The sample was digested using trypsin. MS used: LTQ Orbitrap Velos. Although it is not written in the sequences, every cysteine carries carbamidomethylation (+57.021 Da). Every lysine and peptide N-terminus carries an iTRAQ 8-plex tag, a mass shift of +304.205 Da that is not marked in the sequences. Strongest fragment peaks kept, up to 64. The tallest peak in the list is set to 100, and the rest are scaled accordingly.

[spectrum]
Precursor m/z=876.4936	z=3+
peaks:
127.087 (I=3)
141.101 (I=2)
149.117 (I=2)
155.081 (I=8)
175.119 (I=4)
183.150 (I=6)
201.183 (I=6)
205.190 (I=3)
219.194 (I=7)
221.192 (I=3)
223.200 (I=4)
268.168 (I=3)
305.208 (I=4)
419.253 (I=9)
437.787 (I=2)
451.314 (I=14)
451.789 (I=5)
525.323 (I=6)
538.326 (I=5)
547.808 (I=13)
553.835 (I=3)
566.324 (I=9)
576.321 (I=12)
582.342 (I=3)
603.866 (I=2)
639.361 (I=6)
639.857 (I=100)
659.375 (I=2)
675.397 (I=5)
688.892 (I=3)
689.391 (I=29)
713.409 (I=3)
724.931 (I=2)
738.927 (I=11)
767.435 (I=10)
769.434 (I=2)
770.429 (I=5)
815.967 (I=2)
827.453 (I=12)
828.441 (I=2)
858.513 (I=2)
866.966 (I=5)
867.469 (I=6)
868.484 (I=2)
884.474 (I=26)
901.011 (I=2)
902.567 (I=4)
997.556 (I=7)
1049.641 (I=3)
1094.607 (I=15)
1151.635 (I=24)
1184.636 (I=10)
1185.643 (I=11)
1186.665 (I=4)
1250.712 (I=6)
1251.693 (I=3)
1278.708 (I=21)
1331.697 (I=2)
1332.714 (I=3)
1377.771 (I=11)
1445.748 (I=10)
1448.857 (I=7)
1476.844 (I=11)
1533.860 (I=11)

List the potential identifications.
RLTNIFGGDVVGPLGGGFDK
Est. probability: 99%

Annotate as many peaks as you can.
451.31 = y1, 713.41 = y3, 770.43 = y4, 827.45 = y5, 884.47 = y6, 997.56 = y7, 1094.61 = y8, 547.81 = y8^2+, 1151.64 = y9, 576.32 = y9^2+, 1250.71 = y10, 675.40 = y11^2+, 902.57 = b5, 451.79 = b5^2+, 1049.64 = b6, 525.32 = b6^2+, 553.84 = b7^2+, 582.34 = b8^2+, 1278.71 = b9, 639.86 = b9^2+, 1377.77 = b10, 689.39 = b10^2+, 1476.84 = b11, 738.93 = b11^2+, 1533.86 = b12, 767.44 = b12^2+, 815.97 = b13^2+, 901.01 = b15^2+, 127.09 = int GP-CO, 155.08 = int GP